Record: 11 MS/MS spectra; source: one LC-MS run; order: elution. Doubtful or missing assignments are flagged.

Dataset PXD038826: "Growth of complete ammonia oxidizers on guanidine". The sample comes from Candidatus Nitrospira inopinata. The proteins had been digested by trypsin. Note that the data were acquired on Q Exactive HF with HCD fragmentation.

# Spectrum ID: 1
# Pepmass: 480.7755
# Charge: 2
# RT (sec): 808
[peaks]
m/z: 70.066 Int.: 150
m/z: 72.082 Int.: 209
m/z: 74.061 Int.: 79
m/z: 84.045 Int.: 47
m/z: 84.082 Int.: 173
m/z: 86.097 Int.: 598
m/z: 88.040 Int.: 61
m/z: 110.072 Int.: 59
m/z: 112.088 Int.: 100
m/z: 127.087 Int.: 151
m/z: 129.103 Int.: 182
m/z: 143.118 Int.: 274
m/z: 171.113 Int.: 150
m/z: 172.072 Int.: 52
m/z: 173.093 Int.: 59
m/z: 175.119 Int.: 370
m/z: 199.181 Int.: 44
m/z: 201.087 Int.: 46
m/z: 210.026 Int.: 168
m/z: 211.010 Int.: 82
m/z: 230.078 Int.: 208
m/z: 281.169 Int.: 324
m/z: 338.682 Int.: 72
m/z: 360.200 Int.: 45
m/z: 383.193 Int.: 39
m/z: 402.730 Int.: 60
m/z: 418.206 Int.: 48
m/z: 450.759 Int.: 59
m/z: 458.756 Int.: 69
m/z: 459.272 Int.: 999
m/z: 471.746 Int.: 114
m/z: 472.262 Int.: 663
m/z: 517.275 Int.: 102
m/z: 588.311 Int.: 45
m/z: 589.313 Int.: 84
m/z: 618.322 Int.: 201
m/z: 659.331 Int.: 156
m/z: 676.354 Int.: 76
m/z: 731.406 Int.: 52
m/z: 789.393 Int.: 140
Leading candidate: (+43.01)-LKDVMRR
Probability: 85%
Other possibilities: other - 15%
Ions assigned: {"72.082": "Imm-V", "84.082": "Imm-K-NH3", "86.097": "Imm-L/I", "88.040": "Imm-D", "112.088": "Imm-R-NH3", "129.103": "a1", "175.119": "y1", "281.169": "y4++", "338.682": "y5++", "383.193": "b3-NH3", "402.730": "y6++", "472.262": "p-NH3++", "659.331": "y5-NH3", "676.354": "y5"}

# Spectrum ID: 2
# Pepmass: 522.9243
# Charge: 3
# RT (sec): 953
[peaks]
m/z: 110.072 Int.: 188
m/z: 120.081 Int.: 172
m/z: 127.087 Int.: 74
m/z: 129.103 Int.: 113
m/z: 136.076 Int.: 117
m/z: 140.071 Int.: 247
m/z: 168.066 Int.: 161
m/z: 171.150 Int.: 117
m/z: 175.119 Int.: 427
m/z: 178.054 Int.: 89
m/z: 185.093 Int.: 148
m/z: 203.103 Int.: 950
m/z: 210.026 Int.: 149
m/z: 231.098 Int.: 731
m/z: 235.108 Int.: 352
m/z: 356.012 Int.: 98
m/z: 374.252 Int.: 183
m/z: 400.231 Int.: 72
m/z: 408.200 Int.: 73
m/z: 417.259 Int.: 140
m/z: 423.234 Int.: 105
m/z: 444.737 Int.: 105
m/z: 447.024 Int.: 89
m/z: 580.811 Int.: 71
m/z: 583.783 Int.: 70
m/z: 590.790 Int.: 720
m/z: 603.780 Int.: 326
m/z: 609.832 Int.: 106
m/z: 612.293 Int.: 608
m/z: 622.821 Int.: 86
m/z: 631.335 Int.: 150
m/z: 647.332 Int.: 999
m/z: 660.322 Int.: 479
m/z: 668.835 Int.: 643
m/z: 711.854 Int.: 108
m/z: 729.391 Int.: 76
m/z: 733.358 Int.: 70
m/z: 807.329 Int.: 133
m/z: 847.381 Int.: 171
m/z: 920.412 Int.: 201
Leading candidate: TEIGYDREADAK(+43.01)R
Probability: 85%
Other possibilities: other - 15%
Ions assigned: {"136.076": "Imm-Y", "175.119": "y1", "203.103": "a2", "231.098": "b2", "400.231": "y3-NH3", "417.259": "y3", "444.737": "y7++", "583.783": "y9++", "603.780": "y10-NH3++", "612.293": "y10++", "660.322": "y11-NH3++", "668.835": "y11++", "733.358": "y12++"}

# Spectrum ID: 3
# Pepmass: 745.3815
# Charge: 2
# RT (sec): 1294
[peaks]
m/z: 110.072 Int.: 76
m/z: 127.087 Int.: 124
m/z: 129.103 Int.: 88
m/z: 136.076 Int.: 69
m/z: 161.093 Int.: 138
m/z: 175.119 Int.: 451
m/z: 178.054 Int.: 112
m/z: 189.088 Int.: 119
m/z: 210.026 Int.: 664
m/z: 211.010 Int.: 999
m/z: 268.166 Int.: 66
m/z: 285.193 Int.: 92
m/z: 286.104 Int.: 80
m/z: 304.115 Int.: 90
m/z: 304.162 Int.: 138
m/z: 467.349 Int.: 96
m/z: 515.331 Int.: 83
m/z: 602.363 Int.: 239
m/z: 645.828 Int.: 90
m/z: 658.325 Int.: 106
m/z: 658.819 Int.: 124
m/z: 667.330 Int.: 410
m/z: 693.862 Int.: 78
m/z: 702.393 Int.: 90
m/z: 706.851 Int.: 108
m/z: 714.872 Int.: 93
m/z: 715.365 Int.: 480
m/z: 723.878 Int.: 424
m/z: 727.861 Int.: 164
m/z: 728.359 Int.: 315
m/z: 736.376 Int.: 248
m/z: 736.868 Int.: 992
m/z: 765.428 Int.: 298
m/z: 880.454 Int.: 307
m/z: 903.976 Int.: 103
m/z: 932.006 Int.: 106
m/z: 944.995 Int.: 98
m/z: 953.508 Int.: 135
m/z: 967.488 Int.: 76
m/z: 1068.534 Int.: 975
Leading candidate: no confident match

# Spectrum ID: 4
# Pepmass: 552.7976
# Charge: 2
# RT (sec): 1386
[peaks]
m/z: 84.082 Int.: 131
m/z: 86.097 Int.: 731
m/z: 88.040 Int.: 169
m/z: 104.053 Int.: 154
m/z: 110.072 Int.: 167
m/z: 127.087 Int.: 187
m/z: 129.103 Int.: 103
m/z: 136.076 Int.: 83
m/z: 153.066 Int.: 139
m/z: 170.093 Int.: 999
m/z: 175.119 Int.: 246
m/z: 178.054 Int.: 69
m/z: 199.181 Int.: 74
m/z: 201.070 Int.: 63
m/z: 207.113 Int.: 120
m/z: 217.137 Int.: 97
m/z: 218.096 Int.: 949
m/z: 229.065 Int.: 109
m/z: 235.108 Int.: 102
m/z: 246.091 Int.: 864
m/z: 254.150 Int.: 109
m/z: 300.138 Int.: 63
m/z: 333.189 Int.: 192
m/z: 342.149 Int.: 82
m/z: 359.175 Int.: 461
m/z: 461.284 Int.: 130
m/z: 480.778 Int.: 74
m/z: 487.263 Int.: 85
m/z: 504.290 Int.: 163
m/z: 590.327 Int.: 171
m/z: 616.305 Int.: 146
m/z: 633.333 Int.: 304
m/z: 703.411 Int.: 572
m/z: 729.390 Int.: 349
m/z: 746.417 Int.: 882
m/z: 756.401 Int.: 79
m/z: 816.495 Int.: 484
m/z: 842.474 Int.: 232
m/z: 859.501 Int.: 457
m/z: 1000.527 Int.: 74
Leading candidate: NMILEK(+43.01)GTR
Probability: 90%
Other possibilities: none
Ions assigned: {"86.097": "Imm-L/I", "104.053": "Imm-M", "175.119": "y1", "218.096": "a2", "229.065": "b2-NH3", "246.091": "b2", "333.189": "y3", "342.149": "b3-NH3", "359.175": "b3", "487.263": "y4-NH3", "504.290": "y4", "616.305": "y5-NH3", "633.333": "y5", "729.390": "y6-NH3", "746.417": "y6", "842.474": "y7-NH3", "859.501": "y7"}

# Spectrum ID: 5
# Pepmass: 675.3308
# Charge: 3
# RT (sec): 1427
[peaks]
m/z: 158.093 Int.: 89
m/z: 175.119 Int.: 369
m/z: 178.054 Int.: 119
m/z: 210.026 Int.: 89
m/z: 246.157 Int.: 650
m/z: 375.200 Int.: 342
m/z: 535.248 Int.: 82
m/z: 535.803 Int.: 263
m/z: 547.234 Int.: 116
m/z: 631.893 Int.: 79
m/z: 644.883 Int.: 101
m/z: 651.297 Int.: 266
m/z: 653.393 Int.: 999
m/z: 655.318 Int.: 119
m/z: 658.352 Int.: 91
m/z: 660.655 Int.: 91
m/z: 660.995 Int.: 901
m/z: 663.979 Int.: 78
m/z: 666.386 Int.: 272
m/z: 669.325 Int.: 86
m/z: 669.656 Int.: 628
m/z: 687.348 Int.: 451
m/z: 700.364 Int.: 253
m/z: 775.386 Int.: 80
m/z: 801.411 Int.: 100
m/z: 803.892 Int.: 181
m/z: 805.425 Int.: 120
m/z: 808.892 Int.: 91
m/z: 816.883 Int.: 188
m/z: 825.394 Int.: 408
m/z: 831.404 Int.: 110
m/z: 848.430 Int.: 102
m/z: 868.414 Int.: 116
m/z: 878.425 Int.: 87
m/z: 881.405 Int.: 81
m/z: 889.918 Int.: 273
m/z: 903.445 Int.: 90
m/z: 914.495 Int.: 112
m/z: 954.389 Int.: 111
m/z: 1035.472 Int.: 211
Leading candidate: (+43.01)-AHRQDGMDRLTPLDEAR
Probability: 70%
Other possibilities: other - 30%
Ions assigned: {"158.093": "y1-NH3", "175.119": "y1", "246.157": "y2", "375.200": "y3", "535.803": "y9++", "547.234": "b9-NH3++", "651.297": "b5", "669.325": "p-H2O+++", "669.656": "p-NH3+++", "687.348": "y12++", "700.364": "y6", "801.411": "y7", "808.892": "y14++", "816.883": "b14-NH3++", "825.394": "b14++", "878.425": "y15-NH3++", "881.405": "b15-NH3++", "889.918": "b15++", "914.495": "y8", "954.389": "b8"}

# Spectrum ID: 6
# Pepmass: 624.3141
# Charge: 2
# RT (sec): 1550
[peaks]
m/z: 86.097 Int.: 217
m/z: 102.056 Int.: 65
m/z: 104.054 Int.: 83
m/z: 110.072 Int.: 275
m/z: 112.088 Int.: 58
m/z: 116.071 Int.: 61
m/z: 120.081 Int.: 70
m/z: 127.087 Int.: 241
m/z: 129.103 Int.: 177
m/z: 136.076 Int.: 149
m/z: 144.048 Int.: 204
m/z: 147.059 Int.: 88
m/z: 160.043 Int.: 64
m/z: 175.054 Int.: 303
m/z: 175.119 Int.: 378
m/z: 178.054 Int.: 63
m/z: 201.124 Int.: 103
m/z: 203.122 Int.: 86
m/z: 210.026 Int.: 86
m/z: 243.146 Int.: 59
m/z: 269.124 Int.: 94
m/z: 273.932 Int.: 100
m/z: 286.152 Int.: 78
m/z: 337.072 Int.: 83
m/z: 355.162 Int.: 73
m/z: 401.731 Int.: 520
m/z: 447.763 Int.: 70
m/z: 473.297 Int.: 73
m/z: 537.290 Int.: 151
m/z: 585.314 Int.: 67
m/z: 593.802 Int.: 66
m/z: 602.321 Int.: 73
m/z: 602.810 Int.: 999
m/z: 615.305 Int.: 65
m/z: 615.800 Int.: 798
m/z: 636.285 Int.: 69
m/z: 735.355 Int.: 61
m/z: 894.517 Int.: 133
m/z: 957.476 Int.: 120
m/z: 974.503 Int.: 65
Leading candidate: (+43.01)-MVGDTVEAARR
Probability: 85%
Other possibilities: other - 15%
Ions assigned: {"102.056": "Imm-E", "104.054": "Imm-M", "112.088": "Imm-R-NH3", "147.059": "a1", "175.054": "b1", "175.119": "y1", "201.124": "internal-TV", "401.731": "y7++", "473.297": "y4", "537.290": "y10++", "585.314": "y5-NH3", "615.305": "p-H2O++", "615.800": "p-NH3++", "957.476": "y9-NH3", "974.503": "y9"}

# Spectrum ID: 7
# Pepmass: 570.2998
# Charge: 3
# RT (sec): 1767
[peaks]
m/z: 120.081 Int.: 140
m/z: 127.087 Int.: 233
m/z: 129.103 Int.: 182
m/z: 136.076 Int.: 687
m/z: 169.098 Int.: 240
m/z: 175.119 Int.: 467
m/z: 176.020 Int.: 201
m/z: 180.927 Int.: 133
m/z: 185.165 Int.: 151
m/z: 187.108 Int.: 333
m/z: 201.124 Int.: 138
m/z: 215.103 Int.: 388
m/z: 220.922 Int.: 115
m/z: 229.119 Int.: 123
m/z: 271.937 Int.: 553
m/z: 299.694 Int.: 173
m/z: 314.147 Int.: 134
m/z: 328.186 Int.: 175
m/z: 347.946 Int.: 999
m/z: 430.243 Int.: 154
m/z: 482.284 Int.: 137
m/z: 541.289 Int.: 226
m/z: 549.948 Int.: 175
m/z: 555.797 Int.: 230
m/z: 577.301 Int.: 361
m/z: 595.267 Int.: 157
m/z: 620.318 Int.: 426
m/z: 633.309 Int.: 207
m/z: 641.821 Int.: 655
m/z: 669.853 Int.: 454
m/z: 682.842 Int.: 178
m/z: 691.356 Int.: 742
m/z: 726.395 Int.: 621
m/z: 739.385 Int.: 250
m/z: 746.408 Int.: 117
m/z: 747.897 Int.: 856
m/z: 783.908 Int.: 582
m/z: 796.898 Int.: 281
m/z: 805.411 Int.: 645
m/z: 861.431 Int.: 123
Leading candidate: VDLVENRYVGMK(+43.01)SR
Probability: 25%
Other possibilities: other - 75%
Ions assigned: {"136.076": "Imm-Y", "175.119": "y1", "187.108": "a2", "201.124": "internal-DL-CO", "215.103": "b2", "229.119": "internal-DL", "328.186": "b3", "577.301": "y9++", "633.309": "y10-NH3++", "641.821": "y10++", "682.842": "y11-NH3++", "691.356": "y11++", "739.385": "y12-NH3++", "747.897": "y12++", "796.898": "y13-NH3++", "805.411": "y13++"}

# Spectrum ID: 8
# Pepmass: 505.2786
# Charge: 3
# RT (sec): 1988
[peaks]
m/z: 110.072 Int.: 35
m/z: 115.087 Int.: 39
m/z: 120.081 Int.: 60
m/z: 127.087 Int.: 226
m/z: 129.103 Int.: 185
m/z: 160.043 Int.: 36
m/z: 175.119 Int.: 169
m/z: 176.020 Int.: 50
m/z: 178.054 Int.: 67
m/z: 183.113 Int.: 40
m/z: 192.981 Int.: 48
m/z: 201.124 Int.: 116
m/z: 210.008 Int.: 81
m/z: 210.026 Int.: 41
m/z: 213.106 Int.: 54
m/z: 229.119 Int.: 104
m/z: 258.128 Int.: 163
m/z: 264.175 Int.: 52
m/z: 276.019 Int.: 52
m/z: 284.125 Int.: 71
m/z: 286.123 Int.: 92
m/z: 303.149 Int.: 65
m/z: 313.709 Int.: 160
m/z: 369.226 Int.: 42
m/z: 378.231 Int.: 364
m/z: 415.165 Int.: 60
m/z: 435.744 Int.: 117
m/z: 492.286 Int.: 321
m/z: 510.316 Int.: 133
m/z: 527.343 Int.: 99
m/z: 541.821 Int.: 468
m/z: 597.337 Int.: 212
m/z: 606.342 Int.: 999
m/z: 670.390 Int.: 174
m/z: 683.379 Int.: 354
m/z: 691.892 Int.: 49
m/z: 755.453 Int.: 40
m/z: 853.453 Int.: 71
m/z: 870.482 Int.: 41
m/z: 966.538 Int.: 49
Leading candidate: MK(+43.01)EVLDEVPRVR
Probability: 60%
Other possibilities: (+43.01)-MKEVLDEVPRVR - 30%
The site of the modification is ambiguous.
Ions assigned for the leading candidate: {"175.119": "y1", "201.124": "internal-EV-CO", "229.119": "internal-EV", "264.175": "y4++", "286.123": "b2-NH3", "303.149": "b2", "313.709": "y5++", "369.226": "y6-H2O++", "378.231": "y6++", "415.165": "b3-NH3", "435.744": "y7++", "492.286": "y8++", "510.316": "y4-NH3", "527.343": "y4", "541.821": "y9++", "597.337": "y10-H2O++", "606.342": "y10++", "683.379": "y11-NH3++", "691.892": "y11++", "755.453": "y6", "853.453": "y7-NH3", "870.482": "y7", "966.538": "y8-NH3"}

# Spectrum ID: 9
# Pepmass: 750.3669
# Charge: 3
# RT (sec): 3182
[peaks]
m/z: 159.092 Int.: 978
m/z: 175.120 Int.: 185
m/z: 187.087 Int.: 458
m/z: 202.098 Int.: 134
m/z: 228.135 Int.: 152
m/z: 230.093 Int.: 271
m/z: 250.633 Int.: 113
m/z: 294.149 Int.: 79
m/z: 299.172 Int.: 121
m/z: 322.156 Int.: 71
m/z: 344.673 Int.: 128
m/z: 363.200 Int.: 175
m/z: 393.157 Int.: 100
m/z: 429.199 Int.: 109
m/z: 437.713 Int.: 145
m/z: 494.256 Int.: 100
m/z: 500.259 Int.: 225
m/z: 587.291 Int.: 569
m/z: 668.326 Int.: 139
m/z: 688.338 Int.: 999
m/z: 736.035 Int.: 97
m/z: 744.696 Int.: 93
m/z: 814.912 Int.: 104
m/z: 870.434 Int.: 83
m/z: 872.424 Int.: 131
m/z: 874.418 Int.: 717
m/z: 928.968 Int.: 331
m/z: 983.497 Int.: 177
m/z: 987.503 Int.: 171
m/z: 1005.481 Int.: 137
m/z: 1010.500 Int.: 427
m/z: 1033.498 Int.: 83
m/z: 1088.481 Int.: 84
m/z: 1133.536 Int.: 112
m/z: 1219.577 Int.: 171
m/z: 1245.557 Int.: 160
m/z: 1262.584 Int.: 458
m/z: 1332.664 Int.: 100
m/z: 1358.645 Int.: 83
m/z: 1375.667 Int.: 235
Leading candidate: (+43.01)-WYLDRVEAGELWTSHSTR
Probability: 90%
Other possibilities: none
Ions assigned: {"159.092": "Imm-W", "175.120": "y1", "202.098": "a1", "230.093": "b1", "250.633": "y4++", "294.149": "y5++", "344.673": "y6++", "363.200": "y3", "393.157": "b2", "429.199": "y7-NH3++", "437.713": "y7++", "494.256": "y8++", "500.259": "y4", "587.291": "y5", "688.338": "y6", "744.696": "p-NH3+++", "814.912": "y14++", "872.424": "y15++", "874.418": "y7", "928.968": "y16++", "987.503": "y8", "1005.481": "b7", "1010.500": "y17++", "1133.536": "b9", "1245.557": "b10-NH3", "1262.584": "b10", "1358.645": "b11-NH3", "1375.667": "b11"}

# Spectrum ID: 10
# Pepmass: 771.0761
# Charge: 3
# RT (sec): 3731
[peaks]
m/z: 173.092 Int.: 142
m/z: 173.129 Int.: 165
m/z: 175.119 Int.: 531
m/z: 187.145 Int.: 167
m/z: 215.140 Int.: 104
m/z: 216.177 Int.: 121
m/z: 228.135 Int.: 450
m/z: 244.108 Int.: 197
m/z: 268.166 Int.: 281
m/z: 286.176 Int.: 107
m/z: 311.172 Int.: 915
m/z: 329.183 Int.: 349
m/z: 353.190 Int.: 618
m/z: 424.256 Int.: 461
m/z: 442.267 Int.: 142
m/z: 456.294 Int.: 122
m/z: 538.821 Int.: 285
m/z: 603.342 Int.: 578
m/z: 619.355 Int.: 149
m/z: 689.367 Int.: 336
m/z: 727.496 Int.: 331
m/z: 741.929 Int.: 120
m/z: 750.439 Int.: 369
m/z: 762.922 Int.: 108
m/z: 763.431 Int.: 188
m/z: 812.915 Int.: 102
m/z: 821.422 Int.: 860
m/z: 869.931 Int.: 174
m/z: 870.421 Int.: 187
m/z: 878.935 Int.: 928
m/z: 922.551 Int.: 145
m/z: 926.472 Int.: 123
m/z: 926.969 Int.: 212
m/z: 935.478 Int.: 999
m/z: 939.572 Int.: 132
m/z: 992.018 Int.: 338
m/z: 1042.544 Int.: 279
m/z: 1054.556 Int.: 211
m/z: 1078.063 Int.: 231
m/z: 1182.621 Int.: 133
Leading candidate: (+43.01)-LATLLDTYGDEHPDVILARR
Probability: 90%
Other possibilities: none
Ions assigned: {"173.092": "internal-AT", "175.119": "y1", "187.145": "internal-TL-CO", "215.140": "internal-TL", "228.135": "b2", "268.166": "internal-ATL-H2O", "286.176": "internal-ATL", "311.172": "b3-H2O", "329.183": "b3", "424.256": "b4-H2O", "442.267": "b4", "538.821": "y9++", "603.342": "y10++", "689.367": "y12++", "727.496": "y6", "812.915": "y14-NH3++", "821.422": "y14++", "869.931": "y15-H2O++", "870.421": "y15-NH3++", "878.935": "y15++", "922.551": "y8-NH3", "926.472": "y16-H2O++", "926.969": "y16-NH3++", "935.478": "y16++", "939.572": "y8", "992.018": "y17++", "1042.544": "y18++", "1078.063": "y19++"}

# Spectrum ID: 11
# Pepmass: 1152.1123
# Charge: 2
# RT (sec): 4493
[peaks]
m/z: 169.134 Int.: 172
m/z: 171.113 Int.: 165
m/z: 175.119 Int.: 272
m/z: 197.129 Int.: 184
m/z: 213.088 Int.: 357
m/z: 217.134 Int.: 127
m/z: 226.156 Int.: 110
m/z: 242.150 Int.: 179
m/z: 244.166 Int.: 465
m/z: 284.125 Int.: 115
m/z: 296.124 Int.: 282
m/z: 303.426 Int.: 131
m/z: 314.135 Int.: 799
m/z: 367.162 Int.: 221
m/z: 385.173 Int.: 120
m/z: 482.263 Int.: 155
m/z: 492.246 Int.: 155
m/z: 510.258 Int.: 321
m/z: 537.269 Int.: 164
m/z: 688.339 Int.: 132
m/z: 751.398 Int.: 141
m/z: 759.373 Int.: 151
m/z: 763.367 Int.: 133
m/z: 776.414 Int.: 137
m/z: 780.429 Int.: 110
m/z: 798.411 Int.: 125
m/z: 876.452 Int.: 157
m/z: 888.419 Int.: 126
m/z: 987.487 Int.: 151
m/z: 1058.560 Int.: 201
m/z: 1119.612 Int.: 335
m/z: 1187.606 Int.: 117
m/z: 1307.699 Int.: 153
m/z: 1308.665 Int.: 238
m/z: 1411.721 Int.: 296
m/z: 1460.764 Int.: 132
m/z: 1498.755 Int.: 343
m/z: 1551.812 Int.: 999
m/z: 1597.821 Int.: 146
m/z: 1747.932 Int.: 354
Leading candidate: VAAPDTPVPFSTPLEEFFLPK as its M+1 isotope
Probability: 90%
Other possibilities: none
Ions assigned: {"171.113": "b2", "226.156": "y2-H2O", "242.150": "b3", "244.166": "y2", "284.125": "internal-APD", "296.124": "internal-PDT-H2O", "314.135": "internal-PDT", "385.173": "internal-APDT", "510.258": "internal-PDTPV", "537.269": "b6-H2O", "751.398": "b8", "763.367": "internal-PLEEFF", "776.414": "y13++", "780.429": "y6", "1119.612": "y9", "1307.699": "y11", "1551.812": "y13", "1747.932": "y15"}